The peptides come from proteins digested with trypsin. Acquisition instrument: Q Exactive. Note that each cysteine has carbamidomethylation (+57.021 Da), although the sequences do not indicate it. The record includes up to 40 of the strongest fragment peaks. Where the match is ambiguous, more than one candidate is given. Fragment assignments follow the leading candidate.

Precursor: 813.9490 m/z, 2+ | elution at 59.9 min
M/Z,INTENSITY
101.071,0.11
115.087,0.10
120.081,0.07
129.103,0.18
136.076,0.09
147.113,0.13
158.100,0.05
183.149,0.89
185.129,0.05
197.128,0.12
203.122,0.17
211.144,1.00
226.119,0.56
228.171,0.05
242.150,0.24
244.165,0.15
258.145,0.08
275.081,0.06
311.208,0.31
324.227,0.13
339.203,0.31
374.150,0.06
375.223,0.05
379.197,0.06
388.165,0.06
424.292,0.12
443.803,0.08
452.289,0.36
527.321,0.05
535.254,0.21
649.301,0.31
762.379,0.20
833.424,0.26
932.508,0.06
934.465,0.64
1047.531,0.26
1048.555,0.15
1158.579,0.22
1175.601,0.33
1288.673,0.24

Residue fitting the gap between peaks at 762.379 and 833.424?
Measured gap 71.045 versus residue mass 71.037: a match to alanine (A).

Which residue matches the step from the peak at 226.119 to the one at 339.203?
The distance between the peaks is 113.084, which fits the residue mass of leucine or isoleucine (L/I), 113.084.

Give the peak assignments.
147.11,y1 +K
375.22,y3 +VE
535.25,y4 +C
649.30,y5 +N
762.38,y6 +L
833.42,y7 +A
934.47,y8 +T
1175.60,y10 +QI
226.12,b3 +GAP
339.20,b4 +L
452.29,b5 +I
129.10,y1-H2O
258.15,y2-H2O
1158.58,y10-NH3
101.07,a2
311.21,a4
424.29,a5
183.15,int PL-CO
185.13,int AL
211.14,int PL
242.15,int IQ
275.08,int NC
324.23,int PLI
374.15,int NCV
388.17,int LNC

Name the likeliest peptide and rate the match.
GAPLIQITALNCVEK
Estimated confidence: firm
Runners-up: -

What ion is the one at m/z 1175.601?
The peak at m/z 1175.601 is assigned to y10, which represents the last 10 residues (QITALNCVEK), charge 1+.

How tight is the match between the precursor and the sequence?
The theoretical m/z is 813.9478, which gives an error of +1.5 ppm.